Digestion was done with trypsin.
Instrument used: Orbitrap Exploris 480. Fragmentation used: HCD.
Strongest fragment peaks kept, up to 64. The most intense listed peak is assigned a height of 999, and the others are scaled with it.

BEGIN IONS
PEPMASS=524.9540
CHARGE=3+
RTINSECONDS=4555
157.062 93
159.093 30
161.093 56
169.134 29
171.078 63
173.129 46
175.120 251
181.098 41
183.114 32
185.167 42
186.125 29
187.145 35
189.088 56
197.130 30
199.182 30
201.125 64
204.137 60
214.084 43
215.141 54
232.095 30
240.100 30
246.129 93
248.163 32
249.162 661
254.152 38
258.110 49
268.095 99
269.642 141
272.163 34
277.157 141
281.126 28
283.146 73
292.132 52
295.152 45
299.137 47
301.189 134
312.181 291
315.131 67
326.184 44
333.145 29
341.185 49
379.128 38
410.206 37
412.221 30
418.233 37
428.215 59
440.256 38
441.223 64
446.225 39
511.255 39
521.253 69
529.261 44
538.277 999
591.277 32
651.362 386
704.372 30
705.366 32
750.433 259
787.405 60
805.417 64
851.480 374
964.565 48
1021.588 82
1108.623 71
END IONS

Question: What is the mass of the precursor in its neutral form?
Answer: 1571.840 Da, where the mass equals 3 times (m/z − 1.00728).

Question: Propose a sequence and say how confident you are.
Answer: YLTSSGLTVLPEHR, probability 99%

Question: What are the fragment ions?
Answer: 175.12: y1, 312.18: y2, 441.22: y3, 538.28: y4, 269.64: y4^2, 651.36: y5, 326.18: y5^2, 750.43: y6, 851.48: y7, 964.57: y8, 1021.59: y9, 1108.62: y10, 277.16: b2, 295.15: y2-NH3, 521.25: y4-NH3, 591.28: b6-H2O, 704.37: b7-H2O, 805.42: b8-H2O, 249.16: a2, 161.09: TS-CO internal, 171.08: TS-H2O internal, 173.13: TV-CO internal, 183.11: TV-H2O internal, 187.15: LT-CO internal, 189.09: TS internal, 197.13: LT-H2O internal, 201.13: TV internal, 214.08: SSG-H2O internal, 215.14: LT internal, 232.10: SSG internal, 254.15: GLT-H2O internal, 272.16: GLT internal, 333.15: TSSG internal